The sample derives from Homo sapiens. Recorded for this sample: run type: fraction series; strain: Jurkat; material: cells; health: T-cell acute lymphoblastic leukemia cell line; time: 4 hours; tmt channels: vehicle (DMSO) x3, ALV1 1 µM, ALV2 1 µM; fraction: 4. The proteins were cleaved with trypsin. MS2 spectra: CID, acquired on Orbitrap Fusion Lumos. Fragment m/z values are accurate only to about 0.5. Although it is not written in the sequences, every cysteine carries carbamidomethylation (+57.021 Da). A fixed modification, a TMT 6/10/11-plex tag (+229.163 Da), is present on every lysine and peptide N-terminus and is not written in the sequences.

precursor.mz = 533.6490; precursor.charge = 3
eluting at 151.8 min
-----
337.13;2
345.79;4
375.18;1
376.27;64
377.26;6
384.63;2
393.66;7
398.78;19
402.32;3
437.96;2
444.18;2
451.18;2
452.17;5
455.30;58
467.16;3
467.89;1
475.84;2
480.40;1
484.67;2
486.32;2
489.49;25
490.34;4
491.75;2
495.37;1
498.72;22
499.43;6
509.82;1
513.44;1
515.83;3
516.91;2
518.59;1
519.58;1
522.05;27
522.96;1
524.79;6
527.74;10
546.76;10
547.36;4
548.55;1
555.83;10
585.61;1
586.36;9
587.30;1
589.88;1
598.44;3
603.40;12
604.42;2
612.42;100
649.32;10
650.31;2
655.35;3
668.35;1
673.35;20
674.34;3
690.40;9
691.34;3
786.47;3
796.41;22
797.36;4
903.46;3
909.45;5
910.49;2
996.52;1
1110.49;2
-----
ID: NAAYFLSNLK
Probability correct: 0.99
Chemical formula: C69[13C]8H121N15[15N]2O19
Theoretical neutral mass: 1597.9234 Da
Error: +1.1 ppm
Bonds covered: 6 of 9
Order not fixed by the main ion series: N1-Y4
Peak identities:
376.27: y1
489.49: y2
603.40: y3
690.40: y4
345.79: y4++
402.32: y5++
475.84: y6++
649.32: b4
796.41: b5
398.78: b5++
909.45: b6
455.30: b6++
996.52: b7
498.72: b7++
555.83: b8++
612.42: b9++
586.36: y3-NH3
673.35: y4-NH3
786.47: y5-NH3
546.76: b8-H2O++
527.74: p-H2O+++
377.26: y1 isotope
490.34: y2 isotope
587.30: y3-NH3 isotope
604.42: y3 isotope
650.31: b4 isotope
674.34: y4-NH3 isotope
691.34: y4 isotope
797.36: b5 isotope
910.49: b6 isotope